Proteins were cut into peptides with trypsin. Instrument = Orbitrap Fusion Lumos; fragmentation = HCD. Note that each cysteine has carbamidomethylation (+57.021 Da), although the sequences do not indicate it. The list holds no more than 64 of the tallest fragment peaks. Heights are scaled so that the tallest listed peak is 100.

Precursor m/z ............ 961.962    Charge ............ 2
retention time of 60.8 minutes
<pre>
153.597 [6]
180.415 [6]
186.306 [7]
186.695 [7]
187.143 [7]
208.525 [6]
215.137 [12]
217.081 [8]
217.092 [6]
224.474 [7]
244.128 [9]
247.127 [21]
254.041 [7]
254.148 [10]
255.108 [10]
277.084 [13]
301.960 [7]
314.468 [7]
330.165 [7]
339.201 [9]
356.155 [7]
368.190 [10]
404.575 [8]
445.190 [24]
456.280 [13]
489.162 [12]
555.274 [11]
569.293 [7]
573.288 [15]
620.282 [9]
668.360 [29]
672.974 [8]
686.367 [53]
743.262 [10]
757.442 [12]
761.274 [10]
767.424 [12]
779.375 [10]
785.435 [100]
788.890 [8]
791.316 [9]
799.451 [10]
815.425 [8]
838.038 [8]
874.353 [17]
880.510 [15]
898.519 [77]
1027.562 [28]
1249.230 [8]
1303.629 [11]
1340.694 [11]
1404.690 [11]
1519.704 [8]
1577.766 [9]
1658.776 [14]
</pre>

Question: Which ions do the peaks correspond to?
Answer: {"y2": 247.127, "y6": 620.282, "b2": 217.081, "b3": 330.165, "b4": 445.190, "b5": 573.288, "b6": 686.367, "b7": 785.435, "b8": 898.519, "b9": 1027.562, "b11": 1303.629, "b12": 1404.690, "b5-H2O": 555.274, "b6-H2O": 668.360, "b7-H2O": 767.424, "b8-H2O": 880.510, "b12-CH4SO": 1340.694, "b14-H2O 2+": 779.375, "b15-H2O": 1658.776, "a7": 757.442, "int TI-CO": 187.143, "int TI": 215.137, "int DK": 244.128, "int EM[Oxidation]": 277.084, "int DKLV": 456.280}

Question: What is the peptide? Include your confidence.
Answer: TDLDKLVIEM[Oxidation]ETNGTID
P(correct): 99%